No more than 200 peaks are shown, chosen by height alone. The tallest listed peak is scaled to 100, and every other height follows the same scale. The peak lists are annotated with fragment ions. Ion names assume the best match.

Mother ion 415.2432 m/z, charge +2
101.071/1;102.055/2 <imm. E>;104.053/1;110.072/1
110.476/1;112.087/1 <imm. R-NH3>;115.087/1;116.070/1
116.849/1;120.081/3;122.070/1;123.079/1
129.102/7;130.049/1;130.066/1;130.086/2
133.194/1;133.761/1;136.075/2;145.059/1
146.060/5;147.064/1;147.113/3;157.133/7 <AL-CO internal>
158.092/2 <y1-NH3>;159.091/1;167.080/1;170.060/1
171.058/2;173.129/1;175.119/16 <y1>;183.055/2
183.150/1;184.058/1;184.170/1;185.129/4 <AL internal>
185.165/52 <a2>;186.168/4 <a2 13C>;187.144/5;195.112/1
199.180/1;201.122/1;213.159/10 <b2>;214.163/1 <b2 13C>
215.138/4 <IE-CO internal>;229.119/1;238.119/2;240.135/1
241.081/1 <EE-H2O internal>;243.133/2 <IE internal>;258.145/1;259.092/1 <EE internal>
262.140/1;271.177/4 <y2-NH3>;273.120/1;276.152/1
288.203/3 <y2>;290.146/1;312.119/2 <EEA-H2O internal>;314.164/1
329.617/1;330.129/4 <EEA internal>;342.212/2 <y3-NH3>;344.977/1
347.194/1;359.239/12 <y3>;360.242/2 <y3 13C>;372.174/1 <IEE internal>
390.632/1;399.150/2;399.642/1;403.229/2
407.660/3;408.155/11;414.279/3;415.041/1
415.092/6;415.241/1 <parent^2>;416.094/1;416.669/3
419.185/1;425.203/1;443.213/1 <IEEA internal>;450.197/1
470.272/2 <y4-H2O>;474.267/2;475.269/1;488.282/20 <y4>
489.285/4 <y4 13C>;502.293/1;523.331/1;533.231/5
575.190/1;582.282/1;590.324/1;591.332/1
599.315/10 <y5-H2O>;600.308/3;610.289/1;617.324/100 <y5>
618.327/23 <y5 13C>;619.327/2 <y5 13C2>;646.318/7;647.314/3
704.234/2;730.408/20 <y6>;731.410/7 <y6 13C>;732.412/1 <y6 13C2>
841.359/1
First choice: VIEEALR 95%
Molecular formula: C36H64N10O12
Intensity explained: 71%
Cleavages seen: 6 of 6
Observed mass: 828.472 Da

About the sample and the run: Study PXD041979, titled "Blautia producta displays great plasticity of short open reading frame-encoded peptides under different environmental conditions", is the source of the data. Organism: Blautia producta ATCC 27340 = DSM 2950. Recorded for this sample: strain: DSM 2950; genome: CP039126; material: cells; time: exponential phase; medium: YCFA; extract: low-molecular-weight fraction, basic depletion (ACN/TEAB). Protein digestion was performed with trypsin. Fragmentation = HCD.